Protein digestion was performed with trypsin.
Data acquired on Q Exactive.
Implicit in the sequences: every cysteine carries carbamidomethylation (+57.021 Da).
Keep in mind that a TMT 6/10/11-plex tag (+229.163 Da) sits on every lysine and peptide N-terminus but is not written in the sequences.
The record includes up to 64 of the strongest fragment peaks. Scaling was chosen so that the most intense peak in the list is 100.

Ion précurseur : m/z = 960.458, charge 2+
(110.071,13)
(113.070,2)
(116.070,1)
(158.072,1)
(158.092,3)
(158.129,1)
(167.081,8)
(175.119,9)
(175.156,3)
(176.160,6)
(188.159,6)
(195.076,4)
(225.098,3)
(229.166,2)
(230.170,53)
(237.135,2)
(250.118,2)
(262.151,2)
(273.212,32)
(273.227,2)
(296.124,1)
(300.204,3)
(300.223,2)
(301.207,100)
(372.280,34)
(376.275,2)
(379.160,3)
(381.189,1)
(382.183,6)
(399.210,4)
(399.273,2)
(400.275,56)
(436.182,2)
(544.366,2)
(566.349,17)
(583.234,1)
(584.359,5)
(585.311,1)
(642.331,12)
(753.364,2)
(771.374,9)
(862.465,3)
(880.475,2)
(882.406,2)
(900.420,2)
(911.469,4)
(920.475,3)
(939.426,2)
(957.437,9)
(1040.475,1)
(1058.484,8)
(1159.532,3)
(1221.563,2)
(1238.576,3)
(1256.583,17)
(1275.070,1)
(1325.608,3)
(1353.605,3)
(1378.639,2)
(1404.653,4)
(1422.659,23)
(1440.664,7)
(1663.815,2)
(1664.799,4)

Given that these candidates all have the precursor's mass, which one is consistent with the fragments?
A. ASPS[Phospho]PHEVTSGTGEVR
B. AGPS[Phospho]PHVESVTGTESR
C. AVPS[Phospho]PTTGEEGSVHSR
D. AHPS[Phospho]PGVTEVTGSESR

Option C. For the b and y ions, the match counts are 2 for A, 3 for B, 13 for C and 3 for D.

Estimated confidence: 0.98
Identified fragments:
- 301.207: b_1
- 400.275: b_2
- 230.170: whole tag
- 372.280: a_2
- 273.212: a_1
- 1256.583: y_12
- 566.349: b_4-H3PO4
- 110.071: immonium H
- 642.331: y_6
- 957.437: y_9
- 175.119: y_1
- 771.374: y_7
- 1058.484: y_10
- 382.183: y_3-NH3
- 911.469: p-H3PO4 2+
- 399.210: y_3
- 1238.576: y_12-H2O
- 225.098: int HS
- 1159.532: y_11
- 1325.608: y_13-H3PO4
- 158.092: y_1-NH3
- 882.406: y_8-H2O
- 262.151: y_2
- 900.420: y_8
- 237.135: int VH
- 753.364: y_7-H2O
- 939.426: y_9-H2O
- 585.311: y_5
- 381.189: int GSVH
- 1040.475: y_10-H2O